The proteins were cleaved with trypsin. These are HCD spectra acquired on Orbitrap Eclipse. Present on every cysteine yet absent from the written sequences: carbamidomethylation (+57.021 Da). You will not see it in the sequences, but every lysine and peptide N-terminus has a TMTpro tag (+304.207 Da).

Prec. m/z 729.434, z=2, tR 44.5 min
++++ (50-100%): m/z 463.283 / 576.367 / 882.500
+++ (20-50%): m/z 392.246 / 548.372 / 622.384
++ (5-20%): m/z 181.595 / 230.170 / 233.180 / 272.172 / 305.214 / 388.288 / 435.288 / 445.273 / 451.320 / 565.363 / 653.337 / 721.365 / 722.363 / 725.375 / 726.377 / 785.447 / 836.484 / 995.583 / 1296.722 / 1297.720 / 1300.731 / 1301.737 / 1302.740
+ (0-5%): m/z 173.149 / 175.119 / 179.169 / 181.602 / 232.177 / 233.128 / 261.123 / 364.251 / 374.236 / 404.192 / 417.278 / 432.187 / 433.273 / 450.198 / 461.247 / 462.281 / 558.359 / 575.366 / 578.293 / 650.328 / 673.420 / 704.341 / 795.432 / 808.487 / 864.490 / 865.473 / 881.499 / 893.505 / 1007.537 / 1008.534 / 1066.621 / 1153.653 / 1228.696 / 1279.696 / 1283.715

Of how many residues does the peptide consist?
The peptide has 8 residues.

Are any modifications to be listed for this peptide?
No, there is none to report.

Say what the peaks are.
| m/z | ion |
|---|---|
| 233.13 | internal PY-CO |
| 261.12 | internal PY |
| 305.21 | intact tag |
| 364.25 | a1 |
| 392.25 | b1 |
| 432.19 | internal PYGN |
| 435.29 | a2 |
| 445.27 | b2-H2O |
| 451.32 | y1 |
| 463.28 | b2 |
| 548.37 | a3 |
| 558.36 | b3-H2O |
| 565.36 | y2 |
| 576.37 | b3 |
| 622.38 | y3 |
| 673.42 | b4 |
| 785.45 | y4 |
| 808.49 | a5 |
| 836.48 | b5 |
| 865.47 | y5-NH3 |
| 882.50 | y5 |
| 893.51 | b6 |
| 995.58 | y6 |
| 1066.62 | y7 |

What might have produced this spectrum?
1. SAIPYGNK 99%

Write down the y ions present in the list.
y1, y2, y3, y4, y5, y6 and y7.

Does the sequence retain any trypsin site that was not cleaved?
Missed sites: 0.

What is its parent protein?
Kynurenine 3-monooxygenase (Kmo, Q91WN4), residues 95 to 102.